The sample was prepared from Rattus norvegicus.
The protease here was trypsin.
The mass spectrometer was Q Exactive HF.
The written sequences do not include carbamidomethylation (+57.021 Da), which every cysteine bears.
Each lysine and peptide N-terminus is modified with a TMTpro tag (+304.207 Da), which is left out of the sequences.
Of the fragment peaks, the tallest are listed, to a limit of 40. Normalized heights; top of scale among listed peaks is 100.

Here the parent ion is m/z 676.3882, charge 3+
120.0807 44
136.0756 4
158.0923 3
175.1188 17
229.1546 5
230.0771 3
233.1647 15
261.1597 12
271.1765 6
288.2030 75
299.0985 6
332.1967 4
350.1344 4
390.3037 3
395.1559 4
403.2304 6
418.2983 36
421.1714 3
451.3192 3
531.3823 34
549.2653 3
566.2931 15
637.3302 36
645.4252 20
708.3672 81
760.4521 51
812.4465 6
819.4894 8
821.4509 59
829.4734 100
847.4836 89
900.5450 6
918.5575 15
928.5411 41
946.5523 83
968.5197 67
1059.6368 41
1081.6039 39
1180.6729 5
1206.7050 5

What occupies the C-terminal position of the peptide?
Arginine [R].

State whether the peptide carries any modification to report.
Negative.

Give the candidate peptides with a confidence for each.
LLNDSVLFLAAYDLR
Chance of being right: 0.99
Other candidates: none

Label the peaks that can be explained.
imm(F) 120.0807; imm(Y) 136.0756; y1-NH3 158.0923; y1 175.1188; int ND 230.0771; int LF-CO 233.1647; int LF 261.1597; y2-NH3 271.1765; y2 288.2030; int FLA 332.1967; int AYD 350.1344; a1 390.3037; y3 403.2304; b1 418.2983; int AAYD 421.1714; b2 531.3823; y4-NH3 549.2653; y4 566.2931; y5 637.3302; b3 645.4252; y6 708.3672; b4 760.4521; a5 819.4894; y7 821.4509; b5-H2O 829.4734; b5 847.4836; a6 918.5575; b6-H2O 928.5411; b6 946.5523; y8 968.5197; b7 1059.6368; y9 1081.6039; y10 1180.6729; b8 1206.7050